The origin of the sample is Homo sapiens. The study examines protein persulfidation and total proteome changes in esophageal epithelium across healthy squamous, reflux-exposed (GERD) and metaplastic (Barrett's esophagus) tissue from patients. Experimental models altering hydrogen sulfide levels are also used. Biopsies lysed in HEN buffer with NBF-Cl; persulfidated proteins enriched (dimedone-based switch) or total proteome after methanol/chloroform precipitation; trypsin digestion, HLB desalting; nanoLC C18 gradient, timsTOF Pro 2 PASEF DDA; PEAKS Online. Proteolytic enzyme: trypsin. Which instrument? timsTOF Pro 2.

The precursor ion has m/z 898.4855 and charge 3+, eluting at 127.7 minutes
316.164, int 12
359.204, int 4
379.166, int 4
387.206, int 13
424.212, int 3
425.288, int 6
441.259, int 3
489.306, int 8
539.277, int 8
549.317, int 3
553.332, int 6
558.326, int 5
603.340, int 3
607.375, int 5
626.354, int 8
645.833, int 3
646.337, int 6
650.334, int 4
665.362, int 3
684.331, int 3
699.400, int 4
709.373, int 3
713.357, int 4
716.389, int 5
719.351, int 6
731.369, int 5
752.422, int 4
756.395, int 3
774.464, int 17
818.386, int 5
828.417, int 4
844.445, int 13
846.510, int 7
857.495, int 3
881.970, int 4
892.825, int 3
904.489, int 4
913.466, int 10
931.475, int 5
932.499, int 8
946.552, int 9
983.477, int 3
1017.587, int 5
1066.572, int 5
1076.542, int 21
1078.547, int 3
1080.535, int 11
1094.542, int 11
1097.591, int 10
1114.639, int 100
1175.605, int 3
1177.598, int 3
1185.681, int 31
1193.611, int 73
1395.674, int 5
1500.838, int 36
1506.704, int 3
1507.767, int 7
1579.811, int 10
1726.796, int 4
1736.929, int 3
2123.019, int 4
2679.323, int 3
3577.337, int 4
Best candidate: IPTAGIYGASYVPFAAPATATIATLQK
Match probability: 90%
Other possibilities: none
Mods: none; Molecular formula: C126H197N29O36; Matched intensity: 67%; Bonds covered: 12 of 26; From protein: RNA-binding protein 47 (RBM47, A0AV96); Location: 531-557; Species: Homo sapiens; Observed mass: 2692.435 Da; Order not fixed by the main ion series: I1-I6, G8-A9, P13-A15, T19-A20, T21-A23, T24-K27
Peak annotations: {"316.164": "internal-PFA", "489.306": "y4", "549.317": "y11-NH3^2", "553.332": "b6", "716.389": "b7", "774.464": "y7", "844.445": "b9", "881.970": "y17^2", "892.825": "precursor-NH3^3", "913.466": "b10-H2O", "931.475": "b10", "946.552": "y9", "1017.587": "y10", "1076.542": "b11-H2O", "1094.542": "b11", "1097.591": "y11-NH3", "1114.639": "y11", "1175.605": "b12-H2O", "1185.681": "y12", "1193.611": "b12", "1500.838": "y15", "1579.811": "b16"}